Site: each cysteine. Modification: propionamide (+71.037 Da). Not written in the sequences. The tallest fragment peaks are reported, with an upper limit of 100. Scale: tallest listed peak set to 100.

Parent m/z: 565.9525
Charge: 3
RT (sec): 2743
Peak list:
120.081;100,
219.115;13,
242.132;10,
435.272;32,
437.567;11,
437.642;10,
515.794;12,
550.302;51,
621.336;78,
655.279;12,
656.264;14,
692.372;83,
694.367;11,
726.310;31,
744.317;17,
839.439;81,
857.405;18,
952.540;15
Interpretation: AGTGGEEAALFAADLFR, 90%
Modified residues: none
Calculated monoisotopic mass: 1694.8264 Da
Matched intensity: 88%
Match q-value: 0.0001
Neutral mass: 1694.836 Da
Residues the ladder does not order: A1-A9, L15-R17
What each peak is: 120.081: imm F, 219.115: internal FA, 435.272: y_3, 550.302: y_4, 621.336: y_5, 655.279: b_8-H2O, 692.372: y_6, 726.310: b_9-H2O, 744.317: b_9, 839.439: y_7, 857.405: b_10, 952.540: y_8

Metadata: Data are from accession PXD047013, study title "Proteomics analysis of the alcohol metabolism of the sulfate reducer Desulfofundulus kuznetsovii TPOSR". The sample under study is from Desulfofundulus sp. TPOSR. Sample conditions: strain: TPOSR (DSM 110707); genome: GCF_011393055.1; material: cells; treatment: lactate (20 mM) as electron donor; time: mid-exponential phase. The proteins were cleaved with trypsin. MS instrument: Orbitrap Exploris 480 | fragmentation: HCD.